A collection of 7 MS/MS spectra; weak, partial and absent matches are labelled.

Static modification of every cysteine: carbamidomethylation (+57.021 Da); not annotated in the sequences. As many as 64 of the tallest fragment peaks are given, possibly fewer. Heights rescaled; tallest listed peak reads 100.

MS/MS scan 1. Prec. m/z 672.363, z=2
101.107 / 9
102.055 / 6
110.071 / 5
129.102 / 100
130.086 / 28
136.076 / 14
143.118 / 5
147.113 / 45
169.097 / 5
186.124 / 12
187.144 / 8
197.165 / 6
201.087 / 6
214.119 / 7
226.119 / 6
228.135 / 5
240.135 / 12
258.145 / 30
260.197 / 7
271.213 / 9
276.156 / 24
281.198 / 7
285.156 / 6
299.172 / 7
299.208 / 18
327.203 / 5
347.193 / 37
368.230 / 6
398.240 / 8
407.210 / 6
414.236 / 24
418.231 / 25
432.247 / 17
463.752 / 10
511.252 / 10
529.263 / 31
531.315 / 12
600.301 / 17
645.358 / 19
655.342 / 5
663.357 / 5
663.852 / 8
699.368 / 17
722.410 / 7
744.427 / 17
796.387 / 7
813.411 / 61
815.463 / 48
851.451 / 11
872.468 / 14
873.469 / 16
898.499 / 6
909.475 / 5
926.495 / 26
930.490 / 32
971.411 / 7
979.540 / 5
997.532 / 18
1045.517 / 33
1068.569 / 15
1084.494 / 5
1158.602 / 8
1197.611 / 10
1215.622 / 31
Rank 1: GKLRSY(+79.97)AVLEK (probable, 85%) or none of these (outside chance, 15%)
Mods: phosphorylation on Y6
Calculated monoisotopic mass: 1342.7010 Da
Measured neutral mass: 1342.711 Da
Annotated peaks:
101.107 / 9 [imm(K)]
102.055 / 6 [imm(E)]
110.071 / 5 [n/a]
129.102 / 100 [y1-H2O]
130.086 / 28 [y1-NH3]
136.076 / 14 [imm(Y)]
143.118 / 5 [n/a]
147.113 / 45 [y1]
169.097 / 5 [b2-NH3]
186.124 / 12 [b2]
187.144 / 8 [n/a]
197.165 / 6 [n/a]
201.087 / 6 [n/a]
214.119 / 7 [n/a]
226.119 / 6 [n/a]
228.135 / 5 [n/a]
240.135 / 12 [n/a]
258.145 / 30 [y2-H2O]
260.197 / 7 [n/a]
271.213 / 9 [a3]
276.156 / 24 [y2]
281.198 / 7 [b3-H2O]
285.156 / 6 [n/a]
299.172 / 7 [n/a]
299.208 / 18 [b3]
327.203 / 5 [n/a]
347.193 / 37 [n/a]
368.230 / 6 [n/a]
398.240 / 8 [n/a]
407.210 / 6 [n/a]
414.236 / 24 [n/a]
418.231 / 25 [n/a]
432.247 / 17 [n/a]
463.752 / 10 [n/a]
511.252 / 10 [n/a]
529.263 / 31 [n/a]
531.315 / 12 [n/a]
600.301 / 17 [n/a]
645.358 / 19 [n/a]
655.342 / 5 [n/a]
663.357 / 5 [precursor-H2O++]
663.852 / 8 [precursor-NH3++]
699.368 / 17 [n/a]
722.410 / 7 [n/a]
744.427 / 17 [n/a]
796.387 / 7 [n/a]
813.411 / 61 [n/a]
815.463 / 48 [n/a]
851.451 / 11 [n/a]
872.468 / 14 [n/a]
873.469 / 16 [n/a]
898.499 / 6 [n/a]
909.475 / 5 [n/a]
926.495 / 26 [n/a]
930.490 / 32 [n/a]
971.411 / 7 [n/a]
979.540 / 5 [n/a]
997.532 / 18 [n/a]
1045.517 / 33 [y8]
1068.569 / 15 [b9]
1084.494 / 5 [n/a]
1158.602 / 8 [y9]
1197.611 / 10 [b10]
1215.622 / 31 [n/a]

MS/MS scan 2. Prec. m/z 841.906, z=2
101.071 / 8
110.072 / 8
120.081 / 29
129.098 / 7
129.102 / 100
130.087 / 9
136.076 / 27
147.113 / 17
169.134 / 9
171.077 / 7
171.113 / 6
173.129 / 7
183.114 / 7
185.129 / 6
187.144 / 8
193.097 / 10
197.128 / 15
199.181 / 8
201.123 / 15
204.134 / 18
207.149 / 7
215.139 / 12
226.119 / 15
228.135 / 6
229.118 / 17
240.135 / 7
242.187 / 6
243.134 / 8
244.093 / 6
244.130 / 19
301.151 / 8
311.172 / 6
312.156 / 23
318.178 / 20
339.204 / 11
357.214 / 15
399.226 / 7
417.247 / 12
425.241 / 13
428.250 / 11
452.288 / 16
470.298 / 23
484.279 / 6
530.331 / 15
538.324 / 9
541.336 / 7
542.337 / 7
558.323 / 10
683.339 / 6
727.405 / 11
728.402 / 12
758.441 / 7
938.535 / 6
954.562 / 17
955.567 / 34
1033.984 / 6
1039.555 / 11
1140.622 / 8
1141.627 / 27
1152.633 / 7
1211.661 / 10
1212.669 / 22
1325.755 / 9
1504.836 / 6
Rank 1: IN(+0.98)KIENS(+79.97)IEKN(+0.98)NGK (favoured, 70%) or IN(+0.98)KIENS(+79.97)IEKNNGK as its M+1 isotope (outside chance, 25%)
Measured neutral mass: 1681.797 Da
Annotated peaks under the best match:
101.071 / 8 [n/a]
110.072 / 8 [n/a]
120.081 / 29 [n/a]
129.098 / 7 [n/a]
129.102 / 100 [y1-H2O]
130.087 / 9 [y1-NH3]
136.076 / 27 [n/a]
147.113 / 17 [y1]
169.134 / 9 [n/a]
171.077 / 7 [n/a]
171.113 / 6 [n/a]
173.129 / 7 [n/a]
183.114 / 7 [n/a]
185.129 / 6 [n/a]
187.144 / 8 [n/a]
193.097 / 10 [n/a]
197.128 / 15 [n/a]
199.181 / 8 [n/a]
201.123 / 15 [a2]
204.134 / 18 [y2]
207.149 / 7 [n/a]
215.139 / 12 [n/a]
226.119 / 15 [n/a]
228.135 / 6 [n/a]
229.118 / 17 [b2]
240.135 / 7 [n/a]
242.187 / 6 [n/a]
243.134 / 8 [n/a]
244.093 / 6 [n/a]
244.130 / 19 [n/a]
301.151 / 8 [y3-NH3]
311.172 / 6 [n/a]
312.156 / 23 [n/a]
318.178 / 20 [y3]
339.204 / 11 [b3-H2O]
357.214 / 15 [b3]
399.226 / 7 [n/a]
417.247 / 12 [n/a]
425.241 / 13 [n/a]
428.250 / 11 [n/a]
452.288 / 16 [b4-H2O]
470.298 / 23 [b4]
484.279 / 6 [n/a]
530.331 / 15 [n/a]
538.324 / 9 [n/a]
541.336 / 7 [n/a]
542.337 / 7 [n/a]
558.323 / 10 [n/a]
683.339 / 6 [n/a]
727.405 / 11 [n/a]
728.402 / 12 [n/a]
758.441 / 7 [n/a]
938.535 / 6 [n/a]
954.562 / 17 [n/a]
955.567 / 34 [n/a]
1033.984 / 6 [n/a]
1039.555 / 11 [n/a]
1140.622 / 8 [n/a]
1141.627 / 27 [n/a]
1152.633 / 7 [b10-H3PO4]
1211.661 / 10 [n/a]
1212.669 / 22 [n/a]
1325.755 / 9 [n/a]
1504.836 / 6 [n/a]

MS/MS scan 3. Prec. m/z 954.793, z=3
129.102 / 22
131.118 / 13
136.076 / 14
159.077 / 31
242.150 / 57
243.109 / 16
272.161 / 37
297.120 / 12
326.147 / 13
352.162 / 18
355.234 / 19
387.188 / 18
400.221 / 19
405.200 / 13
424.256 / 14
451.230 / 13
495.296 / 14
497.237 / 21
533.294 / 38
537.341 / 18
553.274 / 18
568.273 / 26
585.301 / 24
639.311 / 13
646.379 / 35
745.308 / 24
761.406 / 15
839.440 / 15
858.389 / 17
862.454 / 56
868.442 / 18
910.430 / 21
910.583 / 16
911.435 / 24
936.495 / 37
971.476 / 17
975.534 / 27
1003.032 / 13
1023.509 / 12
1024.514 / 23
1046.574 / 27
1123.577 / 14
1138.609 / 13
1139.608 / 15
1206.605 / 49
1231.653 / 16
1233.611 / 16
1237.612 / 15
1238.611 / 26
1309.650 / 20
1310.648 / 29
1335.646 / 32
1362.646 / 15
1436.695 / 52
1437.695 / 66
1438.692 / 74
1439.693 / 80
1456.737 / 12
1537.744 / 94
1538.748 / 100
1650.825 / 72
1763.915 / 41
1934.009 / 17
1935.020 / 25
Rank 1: LQNAAS(+79.97)IAGLLLT(+79.97)TECAITDIKEEK (uncertain, 55%) or LQNAASIAGLLLT(+79.97)T(+79.97)ECAITDIKEEK (uncertain, 45%)
Measured neutral mass: 2861.357 Da
Annotated peaks under the best match:
129.102 / 22 [y1-H2O]
131.118 / 13 [n/a]
136.076 / 14 [n/a]
159.077 / 31 [n/a]
242.150 / 57 [b2]
243.109 / 16 [n/a]
272.161 / 37 [n/a]
297.120 / 12 [n/a]
326.147 / 13 [n/a]
352.162 / 18 [n/a]
355.234 / 19 [int. IAGL]
387.188 / 18 [y3-H2O]
400.221 / 19 [n/a]
405.200 / 13 [y3]
424.256 / 14 [n/a]
451.230 / 13 [n/a]
495.296 / 14 [n/a]
497.237 / 21 [n/a]
533.294 / 38 [y4]
537.341 / 18 [n/a]
553.274 / 18 [n/a]
568.273 / 26 [n/a]
585.301 / 24 [n/a]
639.311 / 13 [n/a]
646.379 / 35 [y5]
745.308 / 24 [n/a]
761.406 / 15 [y6]
839.440 / 15 [n/a]
858.389 / 17 [n/a]
862.454 / 56 [y7]
868.442 / 18 [n/a]
910.430 / 21 [n/a]
910.583 / 16 [n/a]
911.435 / 24 [n/a]
936.495 / 37 [n/a]
971.476 / 17 [n/a]
975.534 / 27 [y8]
1003.032 / 13 [n/a]
1023.509 / 12 [n/a]
1024.514 / 23 [n/a]
1046.574 / 27 [y9]
1123.577 / 14 [n/a]
1138.609 / 13 [n/a]
1139.608 / 15 [n/a]
1206.605 / 49 [y10]
1231.653 / 16 [n/a]
1233.611 / 16 [n/a]
1237.612 / 15 [n/a]
1238.611 / 26 [n/a]
1309.650 / 20 [b24-H3PO4++]
1310.648 / 29 [n/a]
1335.646 / 32 [y11]
1362.646 / 15 [n/a]
1436.695 / 52 [y12]
1437.695 / 66 [y12 M+1]
1438.692 / 74 [y12 M+2]
1439.693 / 80 [y12 M+3]
1456.737 / 12 [n/a]
1537.744 / 94 [n/a]
1538.748 / 100 [n/a]
1650.825 / 72 [n/a]
1763.915 / 41 [n/a]
1934.009 / 17 [n/a]
1935.020 / 25 [n/a]

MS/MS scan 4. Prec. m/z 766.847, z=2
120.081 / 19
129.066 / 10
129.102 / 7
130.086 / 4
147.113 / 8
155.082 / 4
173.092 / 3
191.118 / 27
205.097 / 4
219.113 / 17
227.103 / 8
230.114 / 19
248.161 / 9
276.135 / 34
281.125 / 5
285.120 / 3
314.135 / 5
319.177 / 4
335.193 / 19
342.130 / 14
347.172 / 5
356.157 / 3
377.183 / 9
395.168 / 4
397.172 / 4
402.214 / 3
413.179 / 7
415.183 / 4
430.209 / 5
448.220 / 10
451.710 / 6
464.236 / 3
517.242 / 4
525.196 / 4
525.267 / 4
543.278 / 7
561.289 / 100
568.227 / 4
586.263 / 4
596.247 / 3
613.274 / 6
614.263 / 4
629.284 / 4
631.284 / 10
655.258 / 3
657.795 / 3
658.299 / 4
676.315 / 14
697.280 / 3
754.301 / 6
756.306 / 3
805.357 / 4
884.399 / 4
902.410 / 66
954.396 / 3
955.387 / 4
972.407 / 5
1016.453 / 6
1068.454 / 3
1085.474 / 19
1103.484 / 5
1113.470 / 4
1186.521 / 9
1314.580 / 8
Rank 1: unassigned
Measured neutral mass: 1531.679 Da

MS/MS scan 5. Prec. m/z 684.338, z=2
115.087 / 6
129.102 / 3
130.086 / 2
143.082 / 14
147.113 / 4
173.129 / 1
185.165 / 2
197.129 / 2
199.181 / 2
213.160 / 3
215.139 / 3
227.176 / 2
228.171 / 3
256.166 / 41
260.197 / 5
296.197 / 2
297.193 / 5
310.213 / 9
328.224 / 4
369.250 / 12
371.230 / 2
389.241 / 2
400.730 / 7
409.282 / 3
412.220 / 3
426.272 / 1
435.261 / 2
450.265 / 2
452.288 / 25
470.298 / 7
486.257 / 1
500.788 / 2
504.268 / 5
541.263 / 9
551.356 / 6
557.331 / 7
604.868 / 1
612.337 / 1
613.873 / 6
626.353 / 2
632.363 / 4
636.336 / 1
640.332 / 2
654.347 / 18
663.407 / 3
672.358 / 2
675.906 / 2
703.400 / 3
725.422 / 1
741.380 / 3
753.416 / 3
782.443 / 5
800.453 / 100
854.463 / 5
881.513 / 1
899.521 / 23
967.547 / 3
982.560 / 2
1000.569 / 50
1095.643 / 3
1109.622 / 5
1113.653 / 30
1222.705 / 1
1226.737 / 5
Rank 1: unassigned
Measured neutral mass: 1366.661 Da

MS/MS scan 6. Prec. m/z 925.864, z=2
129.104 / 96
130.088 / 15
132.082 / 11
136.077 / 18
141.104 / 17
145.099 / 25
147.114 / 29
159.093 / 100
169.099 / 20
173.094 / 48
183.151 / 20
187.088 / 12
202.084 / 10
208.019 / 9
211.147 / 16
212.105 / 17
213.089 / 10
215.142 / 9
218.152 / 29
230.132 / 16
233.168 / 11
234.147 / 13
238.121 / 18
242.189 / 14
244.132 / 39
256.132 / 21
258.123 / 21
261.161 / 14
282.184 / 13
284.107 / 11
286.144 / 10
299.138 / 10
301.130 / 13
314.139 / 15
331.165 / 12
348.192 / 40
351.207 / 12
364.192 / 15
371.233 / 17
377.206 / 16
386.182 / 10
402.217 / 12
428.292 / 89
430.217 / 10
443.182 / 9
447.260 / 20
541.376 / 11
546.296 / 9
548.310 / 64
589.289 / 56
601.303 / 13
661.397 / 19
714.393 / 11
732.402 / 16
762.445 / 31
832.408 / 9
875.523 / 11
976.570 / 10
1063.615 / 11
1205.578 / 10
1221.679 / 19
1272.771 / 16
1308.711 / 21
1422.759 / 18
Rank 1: not identified
Measured neutral mass: 1849.713 Da

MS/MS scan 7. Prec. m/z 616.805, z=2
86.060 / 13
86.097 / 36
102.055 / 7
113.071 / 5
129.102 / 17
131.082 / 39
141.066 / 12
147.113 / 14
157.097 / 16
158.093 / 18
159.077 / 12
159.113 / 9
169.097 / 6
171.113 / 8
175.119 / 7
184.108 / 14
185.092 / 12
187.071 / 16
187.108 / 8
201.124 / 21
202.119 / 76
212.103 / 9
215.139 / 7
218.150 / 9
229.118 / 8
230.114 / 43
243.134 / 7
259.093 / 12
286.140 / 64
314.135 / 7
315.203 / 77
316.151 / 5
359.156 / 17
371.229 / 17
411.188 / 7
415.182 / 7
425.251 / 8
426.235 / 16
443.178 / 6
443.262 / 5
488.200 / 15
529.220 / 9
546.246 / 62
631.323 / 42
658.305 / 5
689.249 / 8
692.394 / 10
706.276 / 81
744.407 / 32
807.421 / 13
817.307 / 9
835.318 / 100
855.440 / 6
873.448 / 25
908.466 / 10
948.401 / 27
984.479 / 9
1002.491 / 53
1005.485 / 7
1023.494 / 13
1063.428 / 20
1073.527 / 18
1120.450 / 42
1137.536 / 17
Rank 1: no confident match
Measured neutral mass: 1231.595 Da

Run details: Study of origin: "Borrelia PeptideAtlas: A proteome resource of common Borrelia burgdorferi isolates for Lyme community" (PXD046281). The sample derives from Borreliella burgdorferi.